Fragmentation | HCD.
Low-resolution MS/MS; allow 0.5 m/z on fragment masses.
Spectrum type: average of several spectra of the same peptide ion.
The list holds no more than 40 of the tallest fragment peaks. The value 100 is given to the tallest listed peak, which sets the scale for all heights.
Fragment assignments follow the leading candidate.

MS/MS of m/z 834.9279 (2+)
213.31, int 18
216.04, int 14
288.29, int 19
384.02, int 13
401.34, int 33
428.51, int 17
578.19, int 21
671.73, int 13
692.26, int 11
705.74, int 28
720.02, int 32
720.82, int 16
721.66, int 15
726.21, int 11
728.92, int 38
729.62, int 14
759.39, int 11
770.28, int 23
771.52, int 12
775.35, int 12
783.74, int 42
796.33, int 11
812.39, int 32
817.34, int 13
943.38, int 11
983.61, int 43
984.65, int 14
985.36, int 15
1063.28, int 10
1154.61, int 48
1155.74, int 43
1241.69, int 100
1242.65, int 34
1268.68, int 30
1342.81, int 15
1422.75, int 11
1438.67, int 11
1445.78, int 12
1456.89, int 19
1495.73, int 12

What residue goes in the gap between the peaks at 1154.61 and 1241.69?
The gap equals 87.08 and corresponds to serine (S), which has a residue mass of 87.03.

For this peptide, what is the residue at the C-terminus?
Arginine, written R.

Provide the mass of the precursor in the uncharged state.
Taking the proton mass 1.00728 off the m/z and then multiplying by 2 gives 1667.841 Da.

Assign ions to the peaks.
288.29 y2; 401.34 y3; 983.61 y8; 1154.61 y10; 578.19 y10(2+); 1241.69 y11; 1342.81 y12; 1456.89 y13; 728.92 y13(2+); 213.31 b2; 428.51 b4; 1268.68 b12; 1438.67 y13-H2O; 720.02 y13-H2O(2+); 984.65 y8 isotope; 1155.74 y10 isotope; 1242.65 y11 isotope

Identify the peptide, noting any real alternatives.
IVNTSGNGDC(+57.02)HIILR
Certainty: 0.99

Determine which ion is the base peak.
The signal at m/z 1241.69 corresponds to y11, namely the last 11 residues (SGNGDCHIILR), charge 1+.